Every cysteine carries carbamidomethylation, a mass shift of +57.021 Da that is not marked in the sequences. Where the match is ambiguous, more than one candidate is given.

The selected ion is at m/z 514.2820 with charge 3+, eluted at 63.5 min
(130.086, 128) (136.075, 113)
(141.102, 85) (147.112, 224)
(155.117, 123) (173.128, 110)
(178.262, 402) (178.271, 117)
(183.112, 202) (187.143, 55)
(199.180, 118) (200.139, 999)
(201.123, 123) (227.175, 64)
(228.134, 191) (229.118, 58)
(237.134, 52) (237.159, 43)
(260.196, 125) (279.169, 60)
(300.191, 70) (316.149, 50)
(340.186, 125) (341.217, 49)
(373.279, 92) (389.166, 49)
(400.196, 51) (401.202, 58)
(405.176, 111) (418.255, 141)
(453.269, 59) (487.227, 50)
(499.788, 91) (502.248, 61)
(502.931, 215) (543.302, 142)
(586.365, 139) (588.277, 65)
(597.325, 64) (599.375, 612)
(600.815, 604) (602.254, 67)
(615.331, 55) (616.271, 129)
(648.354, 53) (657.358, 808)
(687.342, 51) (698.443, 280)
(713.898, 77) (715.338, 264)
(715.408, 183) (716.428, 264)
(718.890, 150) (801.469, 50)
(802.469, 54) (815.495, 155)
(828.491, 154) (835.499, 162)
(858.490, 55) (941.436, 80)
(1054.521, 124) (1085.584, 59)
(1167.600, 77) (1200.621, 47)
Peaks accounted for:
130.086,y1-NH3
136.075,immonium Y
147.112,y1
187.143,y3(2+)
199.180,int(LL-CO)
200.139,a2
201.123,int(LD-CO)
227.175,int(LL)
228.134,b2
229.118,int(LD)
237.134,int(HV)
260.196,y2
300.191,y5(2+)
316.149,int(LDS)
340.186,int(PEL)
341.217,b3
373.279,y3
400.196,int(YHV)
418.255,y7(2+)
453.269,int(PELI)
487.227,int(SYHV)
499.788,y8(2+)
543.302,y9(2+)
599.375,y5
600.815,y10(2+)
648.354,y11-H2O(2+)
657.358,y11(2+)
698.443,y6
713.898,y12(2+)
835.499,y7
1200.621,y10
Assignment: NLLDSYHVPELIK [almost certain]
Chemical formula: C71H113N17O21
Monoisotopic mass: 1539.8297 Da
Mass error: -3.6 ppm
Explained intensity: 60%
Protein: Leucine-rich PPR motif-containing protein, mitochondrial (LRPPRC, A0A096N260)
Protein positions: 692-704
Probably mixed in: ITSEALLVTQQLVK, 3+, precursor 514.97. Ions: b5 502.248, b6 615.331, y6 716.428, y7 815.495

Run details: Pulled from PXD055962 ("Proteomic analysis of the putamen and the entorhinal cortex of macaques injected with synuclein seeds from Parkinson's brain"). Sample conditions: organism: Papio (baboon). Cleavage enzyme: trypsin. Instrument = Orbitrap Fusion Lumos; fragmentation = HCD.